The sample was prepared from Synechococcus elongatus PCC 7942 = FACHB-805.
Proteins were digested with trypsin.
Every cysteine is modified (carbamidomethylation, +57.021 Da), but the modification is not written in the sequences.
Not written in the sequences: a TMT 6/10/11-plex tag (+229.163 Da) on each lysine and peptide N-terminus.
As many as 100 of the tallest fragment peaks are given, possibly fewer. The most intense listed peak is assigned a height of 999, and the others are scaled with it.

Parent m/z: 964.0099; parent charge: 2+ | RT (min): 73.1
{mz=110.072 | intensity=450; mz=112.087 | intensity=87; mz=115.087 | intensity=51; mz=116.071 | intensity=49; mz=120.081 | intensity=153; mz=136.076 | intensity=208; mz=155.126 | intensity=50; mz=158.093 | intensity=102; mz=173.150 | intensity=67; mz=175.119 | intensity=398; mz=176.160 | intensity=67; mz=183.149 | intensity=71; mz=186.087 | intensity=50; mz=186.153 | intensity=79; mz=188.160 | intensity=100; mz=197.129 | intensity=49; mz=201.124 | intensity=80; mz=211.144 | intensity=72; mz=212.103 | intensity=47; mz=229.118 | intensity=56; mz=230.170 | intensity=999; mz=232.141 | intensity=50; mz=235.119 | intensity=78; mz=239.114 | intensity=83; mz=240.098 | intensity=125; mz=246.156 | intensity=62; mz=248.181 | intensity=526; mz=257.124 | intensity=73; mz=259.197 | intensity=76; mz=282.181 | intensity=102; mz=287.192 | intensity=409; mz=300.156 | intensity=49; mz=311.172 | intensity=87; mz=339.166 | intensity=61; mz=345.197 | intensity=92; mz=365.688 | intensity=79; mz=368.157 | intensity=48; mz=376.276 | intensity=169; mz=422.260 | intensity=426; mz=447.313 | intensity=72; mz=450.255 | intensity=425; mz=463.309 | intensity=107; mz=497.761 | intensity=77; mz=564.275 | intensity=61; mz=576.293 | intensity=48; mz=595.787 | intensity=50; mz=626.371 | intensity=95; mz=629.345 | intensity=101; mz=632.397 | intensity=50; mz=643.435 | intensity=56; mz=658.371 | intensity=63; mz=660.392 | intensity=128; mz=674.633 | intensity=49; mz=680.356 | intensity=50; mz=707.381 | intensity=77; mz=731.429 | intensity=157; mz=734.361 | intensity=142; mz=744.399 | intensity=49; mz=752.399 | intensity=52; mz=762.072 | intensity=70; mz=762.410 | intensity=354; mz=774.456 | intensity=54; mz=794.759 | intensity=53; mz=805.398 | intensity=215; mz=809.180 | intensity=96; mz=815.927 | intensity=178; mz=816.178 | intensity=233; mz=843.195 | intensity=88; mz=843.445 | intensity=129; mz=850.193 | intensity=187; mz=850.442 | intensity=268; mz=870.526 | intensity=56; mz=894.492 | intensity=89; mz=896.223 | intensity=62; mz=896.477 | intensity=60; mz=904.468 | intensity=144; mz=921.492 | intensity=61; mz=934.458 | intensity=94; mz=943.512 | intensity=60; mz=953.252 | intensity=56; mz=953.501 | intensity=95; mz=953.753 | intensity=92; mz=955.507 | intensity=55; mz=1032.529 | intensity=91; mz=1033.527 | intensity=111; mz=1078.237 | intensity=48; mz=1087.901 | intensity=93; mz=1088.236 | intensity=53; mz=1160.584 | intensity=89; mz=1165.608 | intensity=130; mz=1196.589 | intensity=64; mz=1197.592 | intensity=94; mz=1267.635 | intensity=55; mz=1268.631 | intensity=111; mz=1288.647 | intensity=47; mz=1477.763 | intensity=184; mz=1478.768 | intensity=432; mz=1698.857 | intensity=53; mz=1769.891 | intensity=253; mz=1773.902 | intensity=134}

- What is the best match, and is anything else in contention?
  GYPLAYVGDVVGTGSSR
Conf.: 0.99
Not ruled out: n/a

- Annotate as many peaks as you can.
  imm R-NH3 at 112.09, imm Y at 136.08, y1-NH3 at 158.09, y1 at 175.12, cleaved tag at 230.17, a1 at 259.20, PLA internal at 282.18, b1 at 287.19, a2 at 422.26, b2 at 450.26, y6 at 564.28, a4 at 632.40, b4 at 660.39, b5 at 731.43, y8-H2O at 744.40, y8 at 762.41, b6 at 894.49, y10 at 934.46, y11 at 1033.53, b9 at 1165.61, y12 at 1196.59, y12 M+1 at 1197.59, y13 at 1267.64, y15 at 1477.76